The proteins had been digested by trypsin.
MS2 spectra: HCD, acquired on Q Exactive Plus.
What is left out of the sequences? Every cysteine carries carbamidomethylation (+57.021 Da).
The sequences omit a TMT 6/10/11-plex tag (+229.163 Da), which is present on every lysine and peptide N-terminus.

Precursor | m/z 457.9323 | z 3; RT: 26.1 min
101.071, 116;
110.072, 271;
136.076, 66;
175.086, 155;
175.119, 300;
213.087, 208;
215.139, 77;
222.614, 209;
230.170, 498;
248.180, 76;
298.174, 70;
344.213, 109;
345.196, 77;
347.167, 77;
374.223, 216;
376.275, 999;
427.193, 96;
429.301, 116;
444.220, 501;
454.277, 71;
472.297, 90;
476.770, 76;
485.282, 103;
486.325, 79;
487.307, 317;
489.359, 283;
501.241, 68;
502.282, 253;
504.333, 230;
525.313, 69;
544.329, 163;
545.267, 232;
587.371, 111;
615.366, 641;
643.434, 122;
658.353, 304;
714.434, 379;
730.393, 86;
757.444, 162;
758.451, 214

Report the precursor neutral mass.
1370.775 Da, from (m/z − 1.00728) × 3.

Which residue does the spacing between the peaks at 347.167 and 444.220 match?
The observed gap, 97.053, agrees with the residue mass of proline (P), 97.053.

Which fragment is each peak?
615.37 b4, 444.22 y4, 230.17 intact tag, 714.43 b5, 658.35 y6, 175.12 y1, 502.28 b3, 545.27 y5, 222.61 y4++, 101.07 Imm-Q, 587.37 a4, 427.19 y4-NH3, 347.17 y3

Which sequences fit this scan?
QGSLVITPGDR
Confidence: very strong, 99%